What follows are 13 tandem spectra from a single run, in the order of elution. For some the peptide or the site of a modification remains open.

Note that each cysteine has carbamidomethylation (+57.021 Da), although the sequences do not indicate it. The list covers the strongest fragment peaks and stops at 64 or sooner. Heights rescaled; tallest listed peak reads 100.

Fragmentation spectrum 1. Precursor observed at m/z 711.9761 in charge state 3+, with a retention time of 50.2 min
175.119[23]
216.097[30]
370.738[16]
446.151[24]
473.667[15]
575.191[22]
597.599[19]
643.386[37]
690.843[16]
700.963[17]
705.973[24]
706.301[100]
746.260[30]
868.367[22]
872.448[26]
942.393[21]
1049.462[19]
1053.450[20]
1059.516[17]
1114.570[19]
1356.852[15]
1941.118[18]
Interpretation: SQEEQNHEELNDQLQVR + a calcium ion in place of two protons (+37.947 Da) (site open) 0.90
Species: Bacillus atrophaeus
Explained peaks: y1 (175.119) | y5 (643.386) | y7 (872.448) | y9 (1114.570) | y11^2+ (690.843) | b2 (216.097) | b7^2+ (446.151) | b9^2+ (575.191) | b12^2+ (746.260) | p-H2O^3+ (705.973) | p-NH3^3+ (706.301)

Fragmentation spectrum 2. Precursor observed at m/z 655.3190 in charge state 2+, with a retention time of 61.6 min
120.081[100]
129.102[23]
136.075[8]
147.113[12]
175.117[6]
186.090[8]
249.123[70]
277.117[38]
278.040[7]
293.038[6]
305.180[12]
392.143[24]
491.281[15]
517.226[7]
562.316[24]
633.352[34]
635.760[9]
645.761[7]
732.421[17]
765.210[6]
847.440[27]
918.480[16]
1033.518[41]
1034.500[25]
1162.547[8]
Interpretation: FQ(deam)DADVAASVSAK 0.98
Chemical formula: C56H88N14O22 | Species: Bacillus atrophaeus
Explained peaks: y1 (147.113) | y3 (305.180) | y5 (491.281) | y6 (562.316) | y7 (633.352) | y8 (732.421) | y9 (847.440) | y10 (918.480) | y11 (1033.518) | y12 (1162.547) | b2 (277.117) | b3 (392.143) | y1-H2O (129.102) | a2 (249.123) | imm(F) (120.081)

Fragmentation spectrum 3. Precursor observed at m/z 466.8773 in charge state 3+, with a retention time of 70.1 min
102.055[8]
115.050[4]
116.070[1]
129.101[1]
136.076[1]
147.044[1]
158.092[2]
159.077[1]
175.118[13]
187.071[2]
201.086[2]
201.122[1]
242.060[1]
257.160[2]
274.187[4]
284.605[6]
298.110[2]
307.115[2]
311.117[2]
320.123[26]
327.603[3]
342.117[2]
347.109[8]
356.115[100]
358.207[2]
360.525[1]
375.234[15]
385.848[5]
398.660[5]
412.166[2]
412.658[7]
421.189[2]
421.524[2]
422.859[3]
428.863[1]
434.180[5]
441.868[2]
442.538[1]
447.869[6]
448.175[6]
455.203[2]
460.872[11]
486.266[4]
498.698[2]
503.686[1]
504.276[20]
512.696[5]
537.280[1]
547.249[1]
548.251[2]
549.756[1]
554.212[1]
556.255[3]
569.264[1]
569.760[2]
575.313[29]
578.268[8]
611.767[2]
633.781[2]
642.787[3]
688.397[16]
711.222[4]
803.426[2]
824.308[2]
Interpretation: GGEGGSIDLAETVR, carrying a calcium ion in place of two protons (+37.947 Da) at an undetermined site 0.90
Species: Bacillus atrophaeus
Explained peaks: y1 (175.118) | y2 (274.187) | y3 (375.234) | y4 (504.276) | y5 (575.313) | y6 (688.397) | y7^2+ (421.189) | y10^2+ (549.756) | y11^2+ (578.268) | y11^3+ (385.848) | y12^2+ (642.787) | y12^3+ (428.863) | y13^3+ (447.869) | b2 (115.050) | b8 (711.222) | b9 (824.308) | y1-NH3 (158.092) | y2-NH3 (257.160) | y3-NH3 (358.207) | y4-H2O (486.266) | y11-H2O^2+ (569.264) | y11-NH3^2+ (569.760) | y12-H2O^2+ (633.781) | p-H2O^3+ (460.872) | imm(E) (102.055)

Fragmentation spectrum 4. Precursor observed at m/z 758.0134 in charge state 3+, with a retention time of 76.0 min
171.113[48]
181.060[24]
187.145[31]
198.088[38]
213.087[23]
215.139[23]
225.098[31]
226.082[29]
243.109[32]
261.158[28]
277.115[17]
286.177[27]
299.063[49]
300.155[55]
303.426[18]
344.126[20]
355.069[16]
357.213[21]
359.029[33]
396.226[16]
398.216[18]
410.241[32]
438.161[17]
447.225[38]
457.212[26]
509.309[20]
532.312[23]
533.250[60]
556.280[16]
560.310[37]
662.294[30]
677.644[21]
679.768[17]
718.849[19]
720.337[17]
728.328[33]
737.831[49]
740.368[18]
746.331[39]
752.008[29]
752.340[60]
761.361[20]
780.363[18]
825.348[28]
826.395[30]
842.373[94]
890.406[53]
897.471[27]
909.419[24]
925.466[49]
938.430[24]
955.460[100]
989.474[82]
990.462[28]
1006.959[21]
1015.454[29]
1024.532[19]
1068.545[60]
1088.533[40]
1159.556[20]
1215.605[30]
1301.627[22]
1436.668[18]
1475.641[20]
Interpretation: QNPDMLVPPETDHGTVENLK with a calcium ion in place of two protons (+37.947 Da) (unlocalised) 0.40
Explained peaks: y16^2+ (909.419) | y18^2+ (1015.454) | b2 (243.109) | b13^2+ (737.831) | y3-NH3 (357.213) | y18-NH3^2+ (1006.959) | b2-H2O (225.098) | b2-NH3 (226.082) | b4-NH3 (438.161) | b7-H2O (780.363) | p-H2O^3+ (752.008) | p-NH3^3+ (752.340)

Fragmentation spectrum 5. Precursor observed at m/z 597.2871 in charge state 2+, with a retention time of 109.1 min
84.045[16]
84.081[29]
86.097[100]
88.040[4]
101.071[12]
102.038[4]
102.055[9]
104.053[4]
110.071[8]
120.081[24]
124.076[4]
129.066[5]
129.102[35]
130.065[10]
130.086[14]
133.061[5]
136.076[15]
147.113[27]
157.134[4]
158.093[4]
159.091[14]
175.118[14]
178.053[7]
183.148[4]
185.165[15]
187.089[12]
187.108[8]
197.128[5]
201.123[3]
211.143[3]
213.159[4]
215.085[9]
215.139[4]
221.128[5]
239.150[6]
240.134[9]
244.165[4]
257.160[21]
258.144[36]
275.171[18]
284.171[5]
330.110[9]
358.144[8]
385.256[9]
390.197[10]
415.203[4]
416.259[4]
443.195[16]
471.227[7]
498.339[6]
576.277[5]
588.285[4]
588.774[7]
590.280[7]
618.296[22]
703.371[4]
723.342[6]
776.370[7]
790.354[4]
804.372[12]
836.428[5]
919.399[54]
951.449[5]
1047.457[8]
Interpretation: M(ox)LD(-h2o)LFWDQK 0.65
Explained peaks: y1 (147.113) | y2 (275.171) | y3 (390.197) | y4 (576.277) | y5 (723.342) | y6 (836.428) | b3 (358.144) | b4 (471.227) | b5 (618.296) | b6 (804.372) | b7 (919.399) | b8 (1047.457) | y1-H2O (129.102) | y1-NH3 (130.086) | y2-H2O (257.160) | y2-NH3 (258.144) | b2-CH4SO (197.128) | p-H2O^2+ (588.285) | p-NH3^2+ (588.774) | imm(Q-NH3) (84.045) | imm(K-NH3) (84.081) | imm(L/I) (86.097) | imm(D) (88.040) | imm(Q) (101.071) | imm(M) (104.053) | imm(F) (120.081) | imm(W) (159.091)

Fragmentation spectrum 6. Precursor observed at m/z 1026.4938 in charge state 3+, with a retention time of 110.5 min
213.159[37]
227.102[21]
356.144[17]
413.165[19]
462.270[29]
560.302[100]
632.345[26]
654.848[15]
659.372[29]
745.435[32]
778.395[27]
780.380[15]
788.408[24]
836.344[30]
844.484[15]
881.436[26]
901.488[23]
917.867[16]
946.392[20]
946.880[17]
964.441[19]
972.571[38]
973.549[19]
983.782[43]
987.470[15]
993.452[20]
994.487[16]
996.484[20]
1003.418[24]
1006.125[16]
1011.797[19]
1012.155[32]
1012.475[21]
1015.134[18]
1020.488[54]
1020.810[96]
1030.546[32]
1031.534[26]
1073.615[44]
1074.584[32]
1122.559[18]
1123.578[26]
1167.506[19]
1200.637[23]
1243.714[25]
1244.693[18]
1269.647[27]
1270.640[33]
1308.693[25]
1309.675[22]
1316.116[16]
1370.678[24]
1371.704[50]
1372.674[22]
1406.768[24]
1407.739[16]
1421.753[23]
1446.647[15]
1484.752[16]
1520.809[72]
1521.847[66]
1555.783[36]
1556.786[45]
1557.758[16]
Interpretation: VSNFDEALEVANNTEYGLTGAVITNNRK with a potassium ion in place of a proton (+37.956 Da); the site is not settled 0.40
Explained peaks: y5 (632.345) | y6 (745.435) | y7 (844.484) | y9 (972.571) | y10 (1073.615) | y12 (1243.714) | y13 (1406.768) | p-H2O^3+ (1020.488) | p-NH3^3+ (1020.810)

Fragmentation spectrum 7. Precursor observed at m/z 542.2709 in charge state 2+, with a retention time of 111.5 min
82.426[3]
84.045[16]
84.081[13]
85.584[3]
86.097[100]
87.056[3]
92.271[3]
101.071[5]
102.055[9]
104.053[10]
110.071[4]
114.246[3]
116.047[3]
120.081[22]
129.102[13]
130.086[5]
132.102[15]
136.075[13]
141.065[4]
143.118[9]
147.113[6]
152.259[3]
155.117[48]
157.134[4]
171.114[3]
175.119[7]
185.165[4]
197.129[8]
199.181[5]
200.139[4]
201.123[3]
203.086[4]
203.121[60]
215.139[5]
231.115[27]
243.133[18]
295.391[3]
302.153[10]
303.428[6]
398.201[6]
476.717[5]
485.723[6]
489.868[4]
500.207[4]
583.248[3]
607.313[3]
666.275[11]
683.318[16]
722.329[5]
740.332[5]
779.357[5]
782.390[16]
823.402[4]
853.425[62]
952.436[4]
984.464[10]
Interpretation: VMAVGETIEL with a sodium ion in place of a proton (+21.982 Da); the site is not settled 0.90
Species: Bacillus atrophaeus
Explained peaks: y1 (132.102) | y6 (683.318) | y7 (782.390) | y8 (853.425) | y9 (984.464) | b2 (231.115) | b3 (302.153) | b8 (823.402) | b9 (952.436) | y2-H2O (243.133) | a2 (203.121) | internal AV-CO (143.118) | internal AV (171.114) | internal TI-H2O (197.129) | internal MA (203.086) | internal TI (215.139) | imm(E-H2O) (84.045) | imm(L/I) (86.097) | imm(E) (102.055) | imm(M) (104.053)

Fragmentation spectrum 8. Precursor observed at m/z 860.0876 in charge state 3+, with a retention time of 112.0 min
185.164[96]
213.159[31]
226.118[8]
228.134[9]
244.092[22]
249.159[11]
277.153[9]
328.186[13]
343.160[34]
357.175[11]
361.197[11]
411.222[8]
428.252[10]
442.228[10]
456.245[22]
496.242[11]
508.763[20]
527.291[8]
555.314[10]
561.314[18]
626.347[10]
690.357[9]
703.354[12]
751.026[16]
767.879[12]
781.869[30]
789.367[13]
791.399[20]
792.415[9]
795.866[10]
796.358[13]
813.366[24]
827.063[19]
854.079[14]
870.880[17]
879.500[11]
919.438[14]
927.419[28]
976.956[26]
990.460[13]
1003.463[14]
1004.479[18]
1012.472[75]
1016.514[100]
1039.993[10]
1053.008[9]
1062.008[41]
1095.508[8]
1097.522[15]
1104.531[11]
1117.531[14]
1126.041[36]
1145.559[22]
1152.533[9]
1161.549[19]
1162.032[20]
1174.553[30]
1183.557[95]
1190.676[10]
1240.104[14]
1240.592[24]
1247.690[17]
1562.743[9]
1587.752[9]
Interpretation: VLDGAVAVLDAQSGVEPQTETVWR with a calcium ion in place of two protons (+37.947 Da); the site is not settled 0.90
Species: Bacillus atrophaeus
Explained peaks: y2 (361.197) | y4 (561.314) | y5 (690.357) | y6 (791.399) | y8 (1016.514) | y8^2+ (508.763) | y9 (1145.559) | y15^2+ (870.880) | y16^2+ (927.419) | y17^2+ (976.956) | y18^2+ (1012.472) | y19^2+ (1062.008) | y20^2+ (1097.522) | y21^2+ (1126.041) | y21^3+ (751.026) | y22^2+ (1183.557) | y22^3+ (789.367) | y23^2+ (1240.104) | y23^3+ (827.063) | b2 (213.159) | b3 (328.186) | b5 (456.245) | b6 (555.314) | b7 (626.347) | b16 (1562.743) | y18-H2O^2+ (1003.463) | y19-H2O^2+ (1053.008) | y21-NH3^2+ (1117.531) | y22-H2O^2+ (1174.553) | a2 (185.164) | a5 (428.252) | p-H2O^3+ (854.079) | internal PQ (226.118) | internal GAV (228.134) | internal DGA (244.092) | internal DGAV (343.160) | internal LDGA (357.175)

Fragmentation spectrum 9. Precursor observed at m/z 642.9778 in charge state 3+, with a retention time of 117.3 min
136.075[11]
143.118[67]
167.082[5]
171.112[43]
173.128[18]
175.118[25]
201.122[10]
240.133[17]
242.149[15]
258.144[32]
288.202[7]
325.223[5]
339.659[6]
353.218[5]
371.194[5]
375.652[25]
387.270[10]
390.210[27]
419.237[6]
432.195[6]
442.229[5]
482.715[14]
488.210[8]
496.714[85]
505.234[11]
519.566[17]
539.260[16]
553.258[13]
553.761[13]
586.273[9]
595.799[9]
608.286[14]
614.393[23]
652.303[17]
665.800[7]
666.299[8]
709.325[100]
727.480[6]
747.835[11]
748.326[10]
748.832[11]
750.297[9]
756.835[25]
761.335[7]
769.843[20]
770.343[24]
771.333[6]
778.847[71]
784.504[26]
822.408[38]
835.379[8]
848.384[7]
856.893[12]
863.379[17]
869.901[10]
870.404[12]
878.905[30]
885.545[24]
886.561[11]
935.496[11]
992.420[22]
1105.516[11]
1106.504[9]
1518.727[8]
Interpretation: GLSIPEDLEIIGFDNTR with a potassium ion in place of a proton (+37.956 Da) (unlocalised) 0.90
Species: Bacillus atrophaeus
Explained peaks: y1 (175.118) | y3 (390.210) | y4 (505.234) | y5 (652.303) | y6 (709.325) | y7 (822.408) | y8 (935.496) | y11^2+ (665.800) | y13^2+ (778.847) | y14^2+ (835.379) | y15^2+ (878.905) | y15^3+ (586.273) | b2 (171.112) | b3 (258.144) | b7 (750.297) | b8 (863.379) | b9 (992.420) | b10 (1105.516) | y4-NH3 (488.210) | y13-H2O^2+ (769.843) | y13-NH3^2+ (770.343) | y15-H2O^2+ (869.901) | y15-NH3^2+ (870.404) | b3-H2O (240.133) | b4-H2O (353.218) | a2 (143.118) | internal LS-CO (173.128) | internal LS (201.122) | y11^2+ 13C (666.299)

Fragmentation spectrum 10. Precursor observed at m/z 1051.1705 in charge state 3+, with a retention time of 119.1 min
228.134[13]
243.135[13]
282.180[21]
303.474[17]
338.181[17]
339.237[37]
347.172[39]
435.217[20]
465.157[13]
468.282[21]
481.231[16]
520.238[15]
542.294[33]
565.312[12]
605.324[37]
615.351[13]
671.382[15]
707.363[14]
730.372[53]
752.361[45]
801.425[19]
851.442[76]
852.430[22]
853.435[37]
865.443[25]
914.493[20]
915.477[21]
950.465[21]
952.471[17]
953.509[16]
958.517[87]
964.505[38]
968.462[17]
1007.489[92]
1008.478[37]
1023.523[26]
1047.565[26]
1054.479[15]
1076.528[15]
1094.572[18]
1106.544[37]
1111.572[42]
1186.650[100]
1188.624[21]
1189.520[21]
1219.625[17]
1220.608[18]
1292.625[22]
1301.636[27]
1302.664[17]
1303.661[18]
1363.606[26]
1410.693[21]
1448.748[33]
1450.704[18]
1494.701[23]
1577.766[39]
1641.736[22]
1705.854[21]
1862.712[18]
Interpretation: ATGSTVGVNQADFDVYDGEIFVIM(ox)GLSGSGK as its M+1 isotope 0.60
Explained peaks: y5 (435.217) | y7 (605.324) | y8 (752.361) | y9 (865.443) | y10 (964.505) | y11 (1111.572) | b14 (1363.606) | y11-NH3 (1094.572) | b11-H2O (968.462)

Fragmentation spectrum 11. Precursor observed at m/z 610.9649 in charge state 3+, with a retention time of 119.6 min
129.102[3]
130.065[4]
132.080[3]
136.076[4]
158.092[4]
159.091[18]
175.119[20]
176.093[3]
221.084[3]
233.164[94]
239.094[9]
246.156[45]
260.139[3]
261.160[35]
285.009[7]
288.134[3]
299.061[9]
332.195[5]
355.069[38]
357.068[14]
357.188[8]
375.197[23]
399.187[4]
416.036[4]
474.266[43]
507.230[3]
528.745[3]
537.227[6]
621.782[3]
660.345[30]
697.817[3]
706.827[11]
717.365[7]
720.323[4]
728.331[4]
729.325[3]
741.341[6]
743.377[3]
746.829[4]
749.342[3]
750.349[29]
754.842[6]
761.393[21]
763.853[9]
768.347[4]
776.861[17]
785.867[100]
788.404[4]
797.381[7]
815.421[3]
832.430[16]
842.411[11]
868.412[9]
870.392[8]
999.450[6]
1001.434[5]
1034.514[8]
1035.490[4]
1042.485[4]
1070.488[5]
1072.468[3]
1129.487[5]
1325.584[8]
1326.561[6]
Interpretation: FLASGIADAMATWVEAR with a sodium ion in place of a proton (+21.982 Da) (unlocalised) 0.90
Species: Bacillus atrophaeus
Explained peaks: y1 (175.119) | y2 (246.156) | y3 (375.197) | y4 (474.266) | y5 (660.345) | y6 (761.393) | y7 (832.430) | y9 (1034.514) | y11^2+ (621.782) | y13^2+ (706.827) | y14^2+ (750.349) | y15^2+ (785.867) | y16^2+ (842.411) | b2 (261.160) | b3 (332.195) | b8 (797.381) | b9 (868.412) | b10 (999.450) | b11 (1070.488) | y1-NH3 (158.092) | y3-H2O (357.188) | y6-H2O (743.377) | y14-H2O^2+ (741.341) | y15-H2O^2+ (776.861) | a2 (233.164) | internal TW-CO (260.139) | internal TW (288.134) | imm(W) (159.091)

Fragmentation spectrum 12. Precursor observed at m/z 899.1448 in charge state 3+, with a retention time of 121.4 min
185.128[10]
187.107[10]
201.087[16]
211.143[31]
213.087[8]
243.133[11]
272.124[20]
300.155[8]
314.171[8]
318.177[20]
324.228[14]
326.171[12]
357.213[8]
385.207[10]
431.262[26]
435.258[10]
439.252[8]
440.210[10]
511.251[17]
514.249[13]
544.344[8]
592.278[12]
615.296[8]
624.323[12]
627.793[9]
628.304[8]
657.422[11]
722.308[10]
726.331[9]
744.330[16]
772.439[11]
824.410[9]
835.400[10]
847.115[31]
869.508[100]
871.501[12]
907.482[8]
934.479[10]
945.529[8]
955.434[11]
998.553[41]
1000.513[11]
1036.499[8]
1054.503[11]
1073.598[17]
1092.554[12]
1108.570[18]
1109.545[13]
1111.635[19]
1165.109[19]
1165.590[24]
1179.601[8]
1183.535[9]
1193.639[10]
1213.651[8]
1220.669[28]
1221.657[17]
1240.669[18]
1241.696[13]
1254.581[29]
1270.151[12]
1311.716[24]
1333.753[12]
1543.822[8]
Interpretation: GVPIISELTGLGDEVTFTEIKDLAR with a sodium ion in place of a proton (+21.982 Da) (unlocalised) 0.40
Explained peaks: y8 (945.529) | y10 (1193.639) | y18^2+ (1000.513) | y20^2+ (1108.570) | y21^2+ (1165.109) | y22^2+ (1221.657) | y23^2+ (1270.151)

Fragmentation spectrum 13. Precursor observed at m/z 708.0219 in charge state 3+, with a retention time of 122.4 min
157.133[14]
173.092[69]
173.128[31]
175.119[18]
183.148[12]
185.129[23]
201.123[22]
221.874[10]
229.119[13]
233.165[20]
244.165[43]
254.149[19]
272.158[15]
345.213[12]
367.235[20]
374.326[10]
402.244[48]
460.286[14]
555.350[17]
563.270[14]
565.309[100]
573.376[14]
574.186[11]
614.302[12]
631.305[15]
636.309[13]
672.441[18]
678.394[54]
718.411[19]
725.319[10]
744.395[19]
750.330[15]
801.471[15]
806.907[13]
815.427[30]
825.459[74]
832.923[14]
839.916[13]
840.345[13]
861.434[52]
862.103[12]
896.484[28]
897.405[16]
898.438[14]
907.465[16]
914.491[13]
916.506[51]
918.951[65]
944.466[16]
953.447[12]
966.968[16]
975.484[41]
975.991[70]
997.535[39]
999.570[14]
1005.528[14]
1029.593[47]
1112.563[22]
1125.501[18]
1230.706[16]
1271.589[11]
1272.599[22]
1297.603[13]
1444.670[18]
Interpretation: no reliable match

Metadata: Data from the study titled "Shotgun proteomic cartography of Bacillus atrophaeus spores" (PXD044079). The analysed material came from Bacillus atrophaeus ATCC 9372. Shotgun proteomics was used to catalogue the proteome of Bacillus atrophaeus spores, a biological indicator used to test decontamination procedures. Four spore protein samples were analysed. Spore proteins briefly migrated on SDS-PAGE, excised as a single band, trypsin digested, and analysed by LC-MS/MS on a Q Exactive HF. Recorded for this sample: strain: ATCC 9372; material: spores; extract: SDS-PAGE single band, trypsin digest. Protease used: trypsin. Which instrument? Q Exactive HF.